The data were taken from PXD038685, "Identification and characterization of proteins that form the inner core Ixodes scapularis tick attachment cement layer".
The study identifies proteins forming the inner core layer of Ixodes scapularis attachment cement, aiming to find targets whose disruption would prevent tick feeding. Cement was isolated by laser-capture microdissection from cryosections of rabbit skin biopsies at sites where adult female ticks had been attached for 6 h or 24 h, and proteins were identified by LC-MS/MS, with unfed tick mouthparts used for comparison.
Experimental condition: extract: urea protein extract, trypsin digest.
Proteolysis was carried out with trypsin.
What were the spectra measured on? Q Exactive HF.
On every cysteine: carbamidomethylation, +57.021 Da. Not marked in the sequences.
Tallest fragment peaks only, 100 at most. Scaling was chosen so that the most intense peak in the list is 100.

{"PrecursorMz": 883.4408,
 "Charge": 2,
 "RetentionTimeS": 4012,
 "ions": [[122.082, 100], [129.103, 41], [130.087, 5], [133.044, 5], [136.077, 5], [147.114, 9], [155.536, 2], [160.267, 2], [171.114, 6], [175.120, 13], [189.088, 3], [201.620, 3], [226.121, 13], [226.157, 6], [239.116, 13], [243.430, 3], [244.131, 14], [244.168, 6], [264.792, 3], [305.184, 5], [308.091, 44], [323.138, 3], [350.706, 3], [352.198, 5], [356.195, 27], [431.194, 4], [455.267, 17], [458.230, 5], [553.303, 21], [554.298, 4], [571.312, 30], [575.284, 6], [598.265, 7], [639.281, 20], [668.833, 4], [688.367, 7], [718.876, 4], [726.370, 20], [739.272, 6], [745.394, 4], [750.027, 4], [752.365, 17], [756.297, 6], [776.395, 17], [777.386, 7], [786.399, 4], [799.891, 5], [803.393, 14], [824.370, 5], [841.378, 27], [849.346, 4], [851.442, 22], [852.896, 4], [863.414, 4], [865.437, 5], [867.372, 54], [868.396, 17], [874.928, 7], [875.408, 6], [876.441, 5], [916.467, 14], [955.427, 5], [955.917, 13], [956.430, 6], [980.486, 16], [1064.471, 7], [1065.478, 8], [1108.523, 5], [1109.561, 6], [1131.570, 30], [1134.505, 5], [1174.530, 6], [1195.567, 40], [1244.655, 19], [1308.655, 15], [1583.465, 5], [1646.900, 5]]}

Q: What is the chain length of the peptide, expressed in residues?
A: Length: 15 residues.

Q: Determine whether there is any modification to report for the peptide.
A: Yes, it has oxidation on M13.

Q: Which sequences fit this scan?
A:
1) VDDKLSQIDISEM(+15.99)TR [very strong, 99%]

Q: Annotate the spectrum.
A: 1195.567 [y10]; 571.312 [b5]; 1131.570 [y10-CH4SO]; 851.442 [precursor-CH4SO++]; 553.303 [b5-H2O]; 639.281 [y5]; 1244.655 [y11-CH4SO]; 752.365 [y6]; 776.395 [y13++]; 980.486 [y8]; 1308.655 [y11]; 803.393 [y7-CH4SO]; 175.120 [y1]; 874.928 [precursor-NH3++]; 688.367 [y6-CH4SO]; 575.284 [y5-CH4SO]; 458.230 [b4]; 1108.523 [y9]; 718.876 [y12++]; 786.399 [b7]

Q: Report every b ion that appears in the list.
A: b4, b5 and b7.